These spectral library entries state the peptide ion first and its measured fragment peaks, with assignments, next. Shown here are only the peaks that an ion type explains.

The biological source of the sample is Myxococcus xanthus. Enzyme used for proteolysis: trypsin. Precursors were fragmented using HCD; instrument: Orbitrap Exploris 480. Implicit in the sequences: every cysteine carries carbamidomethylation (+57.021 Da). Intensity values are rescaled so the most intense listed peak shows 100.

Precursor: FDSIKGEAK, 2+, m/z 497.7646
[258.147,5] "y5-NH3++"; [263.103,67] "b2+"; [266.658,6] "y5++"
[315.168,10] "internal-KGE"; [332.125,21] "b3-H2O+"; [350.135,42] "b3+"
[357.710,7] "y7-H2O++"; [366.716,77] "y7++"; [386.202,18] "y4-H2O+"
[404.215,54] "y4+"; [424.228,65] "y8++"; [435.225,9] "a4+"
[463.220,6] "b4+"; [488.759,40] "parent-H2O++"; [514.297,9] "y5-H2O+"
[515.283,15] "y5-NH3+"; [532.309,70] "y5+"; [645.390,24] "y6+"
[732.425,100] "y7+"; [777.374,38] "b7+"; [829.446,11] "y8-H2O+"
[830.426,8] "y8-NH3+"; [847.451,82] "y8+"
Estimated confidence: confident, 99%

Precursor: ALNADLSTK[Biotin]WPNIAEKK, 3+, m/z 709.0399
[275.208,14] "y2+"; [299.172,32] "b3+"; [301.116,16] "internal-NAD"
[370.212,6] "b4+"; [400.238,10] "y7++"; [404.249,6] "y3+"
[414.198,8] "internal-LNAD"; [475.290,22] "y4+"; [485.237,7] "b5+"
[543.264,8] "internal-STK[Biotin]"; [642.311,7] "internal-TK[Biotin]W"; [653.363,9] "internal-PNIAEK"
[670.366,9] "y9++"; [702.424,9] "y6+"; [703.368,8] "parent-NH3+++"
[712.377,6] "y10-NH3++"; [720.893,19] "y10++"; [729.342,9] "internal-STK[Biotin]W"
[764.402,46] "y11++"; [799.464,100] "y7+"; [820.945,42] "y12++"
[878.462,34] "y13++"; [878.957,42] "y13++ 13C"; [913.975,43] "y14++"
[961.994,6] "y15-H2O++"; [962.493,23] "y15-NH3++"; [970.998,79] "y15++"
[985.546,46] "y8+"; [1339.734,10] "y9+"; [1440.771,7] "y10+"
[1527.805,11] "y11+"
Estimated confidence: fairly confident, 90%

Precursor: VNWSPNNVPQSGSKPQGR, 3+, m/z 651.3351
[326.145,19] "internal-PNN"; [360.199,6] "y3+"; [400.199,14] "b3+"
[425.216,20] "internal-PNNV"; [457.254,17] "y4+"; [487.231,9] "b4+"
[521.275,35] "y10++"; [570.808,5] "y11++"; [585.297,6] "internal-PQSGSK"
[684.853,11] "y13++"; [724.865,6] "y14-NH3++"; [729.410,6] "y7+"
[733.378,100] "y14++"; [768.380,6] "y15-NH3++"; [776.894,40] "y15++"
[816.435,8] "y8+"; [869.943,19] "y16++"; [1041.543,91] "y10+"
Estimated confidence: fairly confident, 90%